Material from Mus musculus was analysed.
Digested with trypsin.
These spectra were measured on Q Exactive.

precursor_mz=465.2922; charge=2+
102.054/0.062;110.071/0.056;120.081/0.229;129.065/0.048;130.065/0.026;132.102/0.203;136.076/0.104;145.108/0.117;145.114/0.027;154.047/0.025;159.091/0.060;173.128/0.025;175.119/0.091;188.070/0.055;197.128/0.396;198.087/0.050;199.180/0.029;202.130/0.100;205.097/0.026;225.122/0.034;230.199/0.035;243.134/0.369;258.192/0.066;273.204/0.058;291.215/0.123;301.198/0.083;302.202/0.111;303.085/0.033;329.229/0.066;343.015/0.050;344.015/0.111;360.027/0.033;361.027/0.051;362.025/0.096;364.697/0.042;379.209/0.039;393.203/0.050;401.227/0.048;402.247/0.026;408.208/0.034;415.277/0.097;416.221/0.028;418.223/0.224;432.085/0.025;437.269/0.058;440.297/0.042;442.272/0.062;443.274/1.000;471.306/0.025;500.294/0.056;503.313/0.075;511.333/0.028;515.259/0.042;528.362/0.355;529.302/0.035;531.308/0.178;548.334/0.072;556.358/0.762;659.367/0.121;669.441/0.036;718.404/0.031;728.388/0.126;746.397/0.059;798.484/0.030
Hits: {"[+144.1021]-LANLIEI": 0.45, "[+144.1021]-LANILEL": 0.45}
Measured neutral mass: 928.570 Da
Fragment ions, assuming the first:
102.054 immonium E
132.102 y_1
145.108 tag ion
230.199 a_1
243.134 y_2-H2O
258.192 b_1
329.229 b_2
415.277 a_3
443.274 b_3
528.362 a_4
556.358 b_4
669.441 b_5
798.484 b_6